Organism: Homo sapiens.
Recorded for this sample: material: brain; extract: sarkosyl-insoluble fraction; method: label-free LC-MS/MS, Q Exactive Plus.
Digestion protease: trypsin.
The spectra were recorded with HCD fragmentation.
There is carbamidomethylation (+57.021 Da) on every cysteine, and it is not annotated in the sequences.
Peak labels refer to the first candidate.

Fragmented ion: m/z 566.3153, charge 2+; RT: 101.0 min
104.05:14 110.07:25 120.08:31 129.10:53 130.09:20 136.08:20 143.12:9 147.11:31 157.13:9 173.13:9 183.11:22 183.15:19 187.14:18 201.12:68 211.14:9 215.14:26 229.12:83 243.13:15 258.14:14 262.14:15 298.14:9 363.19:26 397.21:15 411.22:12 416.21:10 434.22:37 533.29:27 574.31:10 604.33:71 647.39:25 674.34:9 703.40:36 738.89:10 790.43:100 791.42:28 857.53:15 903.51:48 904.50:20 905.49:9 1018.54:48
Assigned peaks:
mz,ion
790.43,y8+
229.12,b2+
604.33,y6+
201.12,a2+
129.10,y1-H2O+
903.51,y9+
1018.54,y10+
434.22,y4+
703.40,y7+
147.11,y1+
533.29,y5+
363.19,y3+
130.09,y1-NH3+
262.14,y2+
258.14,y5-H2O++
411.22,b4-H2O+
416.21,y4-H2O+
Best hit: IDISVAVATDK (prob. 99%)
Mass error: -2.0 ppm; Cleavages seen: 10 of 10; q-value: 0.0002; Measured neutral mass: 1130.616 Da; Termini: one end was not made by the enzyme